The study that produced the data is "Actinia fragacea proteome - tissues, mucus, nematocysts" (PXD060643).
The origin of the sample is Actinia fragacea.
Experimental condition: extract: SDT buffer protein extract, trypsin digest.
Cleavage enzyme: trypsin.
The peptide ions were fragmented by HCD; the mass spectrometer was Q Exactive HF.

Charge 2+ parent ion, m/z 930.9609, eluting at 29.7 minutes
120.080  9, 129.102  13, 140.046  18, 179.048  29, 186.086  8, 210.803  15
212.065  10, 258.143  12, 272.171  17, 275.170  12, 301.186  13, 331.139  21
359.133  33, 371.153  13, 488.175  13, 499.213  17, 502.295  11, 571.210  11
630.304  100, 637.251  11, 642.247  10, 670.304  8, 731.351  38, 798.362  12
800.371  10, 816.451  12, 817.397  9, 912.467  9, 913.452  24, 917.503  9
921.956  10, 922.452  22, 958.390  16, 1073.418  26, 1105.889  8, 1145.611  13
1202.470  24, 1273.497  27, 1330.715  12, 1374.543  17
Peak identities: 922.452 -> precursor-NH3++, 1145.611 -> y10, 129.102 -> y1-H2O, 1330.715 -> y12, 816.451 -> y7, 258.143 -> y2-NH3, 275.170 -> y2, 502.295 -> y4, 921.956 -> precursor-H2O++, 917.503 -> y8, 186.086 -> b2
Interpretation: NAEDTGKDLTSVQNLQK
Certainty: 0.90
Mods: none
Bond coverage: 7 of 16
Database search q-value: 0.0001